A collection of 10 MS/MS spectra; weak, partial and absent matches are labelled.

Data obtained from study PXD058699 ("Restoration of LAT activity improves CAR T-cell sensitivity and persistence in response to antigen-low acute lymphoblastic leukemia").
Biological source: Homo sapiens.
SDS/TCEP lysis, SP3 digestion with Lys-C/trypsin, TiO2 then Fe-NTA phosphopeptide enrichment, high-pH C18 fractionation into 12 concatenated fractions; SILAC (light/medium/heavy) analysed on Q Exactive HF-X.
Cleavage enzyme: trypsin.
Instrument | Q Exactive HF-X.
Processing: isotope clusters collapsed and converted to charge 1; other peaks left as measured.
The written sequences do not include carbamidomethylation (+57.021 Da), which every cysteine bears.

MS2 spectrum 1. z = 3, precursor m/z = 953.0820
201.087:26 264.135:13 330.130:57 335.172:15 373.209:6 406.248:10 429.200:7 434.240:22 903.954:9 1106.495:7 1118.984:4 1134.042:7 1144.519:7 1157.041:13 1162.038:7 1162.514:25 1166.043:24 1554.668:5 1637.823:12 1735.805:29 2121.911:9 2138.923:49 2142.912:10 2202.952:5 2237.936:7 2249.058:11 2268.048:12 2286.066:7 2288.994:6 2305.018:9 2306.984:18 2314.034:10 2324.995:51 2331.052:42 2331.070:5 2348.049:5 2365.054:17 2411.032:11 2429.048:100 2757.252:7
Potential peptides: {"[Acetyl]-SAEVPEAASAEEQKEM[Oxidation]EDKVTS[Phospho]PEK": "45%", "[Acetyl]-SAEVPEAASAEEQKEM[Oxidation]EDKVT[Phospho]SPEK": "10%"}
Peaks accounted for, assuming the first: 201.087 b2; 330.130 b3; 373.209 y3; 429.200 b4; 1166.043 y21-98^2; 2202.952 y19; 2331.070 y21-98; 2365.054 y21-64; 2411.032 y21-18; 2429.048 y21

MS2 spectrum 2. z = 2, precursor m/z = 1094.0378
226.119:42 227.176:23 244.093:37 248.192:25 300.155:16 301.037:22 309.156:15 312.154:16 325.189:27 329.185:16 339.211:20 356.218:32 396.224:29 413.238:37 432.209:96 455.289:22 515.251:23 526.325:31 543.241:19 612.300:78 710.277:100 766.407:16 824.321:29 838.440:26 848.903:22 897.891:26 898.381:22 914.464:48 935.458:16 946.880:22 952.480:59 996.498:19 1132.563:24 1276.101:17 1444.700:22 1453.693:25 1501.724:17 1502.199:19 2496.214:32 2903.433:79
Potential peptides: {"IIEVAPQVATQNVNPT[Phospho]PGATS": "90%"}
Modifications: phosphorylation on T16; Protein: Selenide, water dikinase 1 (SEPHS1, P49903); Species: Homo sapiens
Peaks accounted for: 226.119 internal PGA; 227.176 b2; 300.155 internal EVA; 325.189 internal PQV; 356.218 b3; 396.224 internal VAPQ; 413.238 internal IEVA; 432.209 y5; 455.289 b4; 515.251 y6-98; 526.325 b5; 612.300 y7-98; 710.277 y7; 824.321 y8

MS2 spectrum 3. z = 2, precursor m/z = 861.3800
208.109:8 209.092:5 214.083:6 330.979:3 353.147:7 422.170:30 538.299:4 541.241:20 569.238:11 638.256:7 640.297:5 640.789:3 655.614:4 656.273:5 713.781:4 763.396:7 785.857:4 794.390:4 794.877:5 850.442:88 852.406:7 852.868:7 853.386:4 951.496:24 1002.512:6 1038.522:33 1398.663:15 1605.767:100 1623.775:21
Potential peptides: {"QPSGS[Phospho]FSTPGSATYVR": "75%", "QPS[Phospho]GSFSTPGSATYVR": "10%"}
Protein: Signal-induced proliferation-associated 1-like protein 3 (SIPA1L3, O60292); Species: Homo sapiens
Peaks accounted for, assuming the first: 208.109 b2-18; 209.092 b2-17; 353.147 b4-17; 538.299 y4; 850.442 y8; 852.868 precursor-17^2; 951.496 y9; 1038.522 y10; 1398.663 y14-98

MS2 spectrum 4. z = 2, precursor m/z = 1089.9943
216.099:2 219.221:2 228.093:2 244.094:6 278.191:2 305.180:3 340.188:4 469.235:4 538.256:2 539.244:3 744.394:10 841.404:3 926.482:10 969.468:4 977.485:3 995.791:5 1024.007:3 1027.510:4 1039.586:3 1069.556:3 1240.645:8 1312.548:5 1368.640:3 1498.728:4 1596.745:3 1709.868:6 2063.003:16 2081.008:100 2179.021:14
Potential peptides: {"GGEEPIEESNILS[Phospho]PVQDGTK": "90%"}
Modifications: phosphorylation on S13; Protein: Inositol 1,4,5-trisphosphate-gated calcium channel ITPR2 (ITPR2, Q14571); Species: Homo sapiens
Peaks accounted for: 216.099 a3; 244.094 b3; 305.180 y3; 340.188 internal EPI; 744.394 y7; 926.482 y9-98; 1039.586 y10-98; 1240.645 y12-98; 1498.728 y14-98; 1596.745 y14

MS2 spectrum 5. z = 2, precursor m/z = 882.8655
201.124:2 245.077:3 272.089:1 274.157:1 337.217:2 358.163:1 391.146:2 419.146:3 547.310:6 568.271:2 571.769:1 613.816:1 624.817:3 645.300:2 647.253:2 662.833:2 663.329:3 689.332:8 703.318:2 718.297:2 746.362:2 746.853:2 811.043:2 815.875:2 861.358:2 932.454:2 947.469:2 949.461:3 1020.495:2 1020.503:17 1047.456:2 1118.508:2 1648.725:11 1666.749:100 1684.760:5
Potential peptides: {"SSDELDAWTDFRS[Phospho]R": "85%", "SSDELDAWT[Phospho]DFRSR": "10%"}
Modifications: phosphorylation on S13; Protein: Forkhead box protein O3 (FOXO3, O43524); Species: Homo sapiens
Peaks accounted for, assuming the first: 272.089 b3-18; 358.163 internal DEL; 419.146 b4; 547.310 y4-98; 568.271 y9-98^2; 624.817 y10-98^2; 645.300 y4; 647.253 b6; 689.332 y11-98^2; 703.318 b12-18^2; 718.297 b7; 746.853 y12-98^2; 861.358 y6; 949.461 y7-98; 1020.503 y8-98; 1047.456 y7; 1118.508 y8

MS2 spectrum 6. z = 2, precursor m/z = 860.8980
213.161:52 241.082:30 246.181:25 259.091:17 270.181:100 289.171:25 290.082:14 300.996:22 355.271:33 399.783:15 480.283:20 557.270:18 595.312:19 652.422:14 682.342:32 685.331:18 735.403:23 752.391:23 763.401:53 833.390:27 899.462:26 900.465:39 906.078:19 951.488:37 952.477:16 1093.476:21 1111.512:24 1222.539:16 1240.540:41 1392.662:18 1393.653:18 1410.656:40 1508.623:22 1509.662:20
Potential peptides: {"VIGIECSS[Phospho]ISDYAVK": "65%", "VIGIECS[Phospho]SISDYAVK": "35%"}
Protein: Protein arginine N-methyltransferase 1 (PRMT1, Q99873); Species: Homo sapiens
Peaks accounted for, assuming the first: 213.161 b2; 246.181 y2; 270.181 b3; 290.082 internal EC; 480.283 y4; 595.312 y5; 682.342 y6; 951.488 y9-98; 1111.512 y10-98; 1410.656 y13-98; 1508.623 y13

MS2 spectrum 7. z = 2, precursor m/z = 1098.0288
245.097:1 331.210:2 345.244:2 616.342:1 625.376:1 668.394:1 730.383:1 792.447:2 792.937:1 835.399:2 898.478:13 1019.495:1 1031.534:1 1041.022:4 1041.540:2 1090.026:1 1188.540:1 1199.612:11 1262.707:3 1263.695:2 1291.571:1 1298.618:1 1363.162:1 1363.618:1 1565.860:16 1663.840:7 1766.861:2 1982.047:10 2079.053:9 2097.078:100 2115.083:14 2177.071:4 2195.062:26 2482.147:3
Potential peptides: {"DTSLDFRPVVS[Phospho]PANGVEGVR": "90%"}
Modifications: phosphorylation on S11; Protein: RING finger protein 214 (RNF214, Q8ND24); Species: Homo sapiens
Peaks accounted for: 331.210 y3; 616.342 y6; 730.383 y7; 835.399 b7; 898.478 y9; 1199.612 b11-98; 1565.860 y15-98; 1663.840 y15; 1982.047 y19-98; 2195.062 precursor

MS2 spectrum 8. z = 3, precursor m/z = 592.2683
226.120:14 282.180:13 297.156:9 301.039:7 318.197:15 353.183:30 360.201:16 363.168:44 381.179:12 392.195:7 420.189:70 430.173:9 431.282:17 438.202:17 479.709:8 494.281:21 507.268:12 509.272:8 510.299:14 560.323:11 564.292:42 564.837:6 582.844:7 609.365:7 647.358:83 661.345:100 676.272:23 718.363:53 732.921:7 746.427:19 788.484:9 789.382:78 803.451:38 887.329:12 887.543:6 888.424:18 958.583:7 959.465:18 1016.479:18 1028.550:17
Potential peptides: {"YGS[Phospho]RDDLVAGPGFGGAR": "99%"}
Modifications: phosphorylation on S3; Protein: Palmitoyltransferase ZDHHC8 (ZDHHC8, Q9ULC8); Species: Homo sapiens
Peaks accounted for: 226.120 internal AGP; 360.201 y4; 507.268 y5; 564.292 y6; 661.345 y7; 676.272 b6-98; 718.363 y8; 887.329 b7; 888.424 b8-98; 959.465 b9-98; 1016.479 b10-98

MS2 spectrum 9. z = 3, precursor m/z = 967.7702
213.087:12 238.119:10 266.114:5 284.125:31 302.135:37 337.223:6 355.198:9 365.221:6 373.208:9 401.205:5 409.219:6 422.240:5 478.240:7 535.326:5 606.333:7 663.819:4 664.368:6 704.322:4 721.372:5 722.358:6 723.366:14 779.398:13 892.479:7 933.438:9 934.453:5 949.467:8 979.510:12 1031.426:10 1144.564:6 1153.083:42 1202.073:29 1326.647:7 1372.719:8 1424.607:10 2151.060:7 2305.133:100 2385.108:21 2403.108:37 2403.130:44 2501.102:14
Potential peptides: {"ETAVPGPLGIEDISPNLS[Phospho]PDDKS[Phospho]FSR": "65%", "ETAVPGPLGIEDISPNLS[Phospho]PDDKSFS[Phospho]R": "10%", "ETAVPGPLGIEDIS[Phospho]PNLSPDDKS[Phospho]FSR": "10%"}
Protein: TP53-binding protein 1 (TP53BP1, Q12888); Species: Homo sapiens
Peaks accounted for, assuming the first: 213.087 b2-18; 284.125 b3-18; 302.135 b3; 365.221 internal PGPL; 373.208 a4; 401.205 b4; 409.219 y3; 422.240 internal PGPLG; 478.240 y4-98; 535.326 internal PGPLGI; 606.333 y5-98; 704.322 y5; 721.372 y6-98; 933.438 y8-98; 1031.426 y8; 1202.073 y22-98^2; 1424.607 y12-98; 2403.130 y22-98; 2501.102 y22

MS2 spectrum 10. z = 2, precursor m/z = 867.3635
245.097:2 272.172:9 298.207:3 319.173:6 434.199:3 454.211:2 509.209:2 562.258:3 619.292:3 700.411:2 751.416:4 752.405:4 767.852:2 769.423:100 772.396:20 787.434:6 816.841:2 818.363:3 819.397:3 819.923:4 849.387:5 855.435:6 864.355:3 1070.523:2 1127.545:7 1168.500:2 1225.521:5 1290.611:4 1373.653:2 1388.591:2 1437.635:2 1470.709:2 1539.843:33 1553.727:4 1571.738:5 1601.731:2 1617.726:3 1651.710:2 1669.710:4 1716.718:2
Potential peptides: {"TPM[Oxidation]YGSQT[Phospho]PLQDGSR": "95%"}
Modifications: oxidation on M3 and phosphorylation on T8; Protein: Transcription elongation factor SPT5 (SUPT5H, O00267); Species: Homo sapiens
Peaks accounted for: 319.173 y3; 434.199 y4; 509.209 b4; 562.258 y5; 767.852 y14-98^2; 772.396 y7; 816.841 y14^2; 855.435 y8-98; 864.355 b8-98; 1070.523 y10-98; 1127.545 y11-98; 1168.500 y10; 1225.521 y11; 1290.611 y12-98; 1388.591 y12; 1437.635 y13-98